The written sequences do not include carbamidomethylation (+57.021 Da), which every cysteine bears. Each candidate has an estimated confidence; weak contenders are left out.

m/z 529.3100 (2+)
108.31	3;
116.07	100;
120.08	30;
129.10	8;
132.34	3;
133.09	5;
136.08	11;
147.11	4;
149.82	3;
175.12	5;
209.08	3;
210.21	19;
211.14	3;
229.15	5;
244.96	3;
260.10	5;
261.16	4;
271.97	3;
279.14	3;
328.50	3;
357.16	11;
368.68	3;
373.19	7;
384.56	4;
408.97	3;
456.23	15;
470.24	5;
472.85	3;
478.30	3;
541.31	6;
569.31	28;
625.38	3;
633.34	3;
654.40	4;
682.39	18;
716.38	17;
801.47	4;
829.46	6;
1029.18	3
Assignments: 116.07 (y1), 120.08 (imm. F), 211.14 (b2), 229.15 (y2), 260.10 (VC internal), 261.16 (LF internal), 357.16 (PVC internal), 373.19 (CVL internal), 456.23 (PVCV internal), 470.24 (b4), 541.31 (a5), 569.31 (b5), 654.40 (a6), 682.39 (b6), 716.38 (PVCVLF internal), 801.47 (a7), 829.46 (b7)
Sequences that fit:
#1 IPVCVLFLP (99%)
Formula: C52H84N10O11S | Calculated mass: 1056.6042 Da | Residues whose order the peaks leave open: I1-P2, V3-C4

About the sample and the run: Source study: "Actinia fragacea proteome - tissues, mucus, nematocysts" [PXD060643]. Source organism: Actinia fragacea. Experimental condition: material: nematocysts; extract: SDT buffer protein extract, trypsin digest. Peptides were generated by digestion with trypsin. These spectra were measured on Q Exactive HF.